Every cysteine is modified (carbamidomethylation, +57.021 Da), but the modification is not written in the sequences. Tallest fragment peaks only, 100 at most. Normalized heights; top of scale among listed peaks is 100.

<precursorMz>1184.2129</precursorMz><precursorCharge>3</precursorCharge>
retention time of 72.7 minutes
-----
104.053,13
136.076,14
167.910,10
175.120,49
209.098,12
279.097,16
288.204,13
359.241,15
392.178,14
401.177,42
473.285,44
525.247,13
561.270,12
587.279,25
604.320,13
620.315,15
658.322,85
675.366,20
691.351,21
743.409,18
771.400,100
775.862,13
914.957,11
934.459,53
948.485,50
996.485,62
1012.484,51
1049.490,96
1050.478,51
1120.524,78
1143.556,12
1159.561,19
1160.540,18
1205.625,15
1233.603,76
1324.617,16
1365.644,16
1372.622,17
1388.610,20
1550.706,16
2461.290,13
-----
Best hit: REDSVALYDAIM[+15.9949]NAGQEEGIDNFGTYAMNALR, tentative, 60%; REDSVALYDAIMNAGQEEGIDNFGTYAM[+15.9949]NALR, speculative, 35%
Peak labels (first sequence): y1 at 175.120; y2 at 288.204; y3 at 359.241; y4 at 473.285; y5 at 604.320; y6 at 675.366; y9 at 996.485; y10 at 1143.556; y12 at 1372.622; b3 at 401.177; b5 at 587.279; b6 at 658.322; b7 at 771.400; b8 at 934.459; b9 at 1049.490; b9++ at 525.247; b10 at 1120.524; b11 at 1233.603; a7 at 743.409; int YD at 279.097; Imm-M at 104.053; Imm-Y at 136.076

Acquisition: In terms of species, the sample is from Homo sapiens. Recorded for this sample: run type: fraction series; material: kidney cortex biopsy, pooled; fraction: gel slice 08. Enzymatic digestion was performed using trypsin. What were the spectra measured on? Q Exactive HF.